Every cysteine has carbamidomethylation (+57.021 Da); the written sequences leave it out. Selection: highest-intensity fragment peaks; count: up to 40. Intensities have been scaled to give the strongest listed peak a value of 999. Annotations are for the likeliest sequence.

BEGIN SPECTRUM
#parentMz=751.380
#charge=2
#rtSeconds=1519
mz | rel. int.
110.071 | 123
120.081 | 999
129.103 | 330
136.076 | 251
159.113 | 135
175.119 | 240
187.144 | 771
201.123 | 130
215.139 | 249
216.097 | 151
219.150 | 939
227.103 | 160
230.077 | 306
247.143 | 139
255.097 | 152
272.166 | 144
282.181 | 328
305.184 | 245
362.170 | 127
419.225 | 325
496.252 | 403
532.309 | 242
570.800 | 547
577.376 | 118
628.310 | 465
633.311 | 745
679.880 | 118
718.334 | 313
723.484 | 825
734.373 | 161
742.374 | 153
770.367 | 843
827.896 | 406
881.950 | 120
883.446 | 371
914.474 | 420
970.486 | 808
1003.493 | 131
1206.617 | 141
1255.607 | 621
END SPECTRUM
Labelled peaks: y1 +R 175.12, y4 +SFS 496.25, y5 +H 633.31, y6 +H 770.37, y7 +I 883.45, y8 +S 970.49, y10 2+ +GL 570.80, y11 +D 1255.61, y11 2+ 628.31, b2 +FV 247.14, b3 +D 362.17, a2 219.15, parent-H2O 2+ 742.37, internal LS 201.12, Imm-H 110.07, Imm-F 120.08
Top hit: FVDGLSIHHSFSR (0.99)
PTMs: none
Formula: C68H100N20O19
Calculated mass: 1500.7474 Da
Bonds covered: 8 of 12
Source protein: Cell surface hyaluronidase CEMIP2 (CEMIP2, Q9UHN6)
Location: 568-580
Organism: Homo sapiens
Observed mass: 1500.745 Da
Order not fixed by the main ion series: F1-V2, G4-L5, S10-S12

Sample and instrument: Organism of origin: Homo sapiens. Sample conditions: run type: fraction series; strain: Hep3B; material: cells; health: hepatocellular carcinoma; method: Q Exactive, data-dependent LC-MS/MS; fraction: fraction 16. Fragmented by HCD.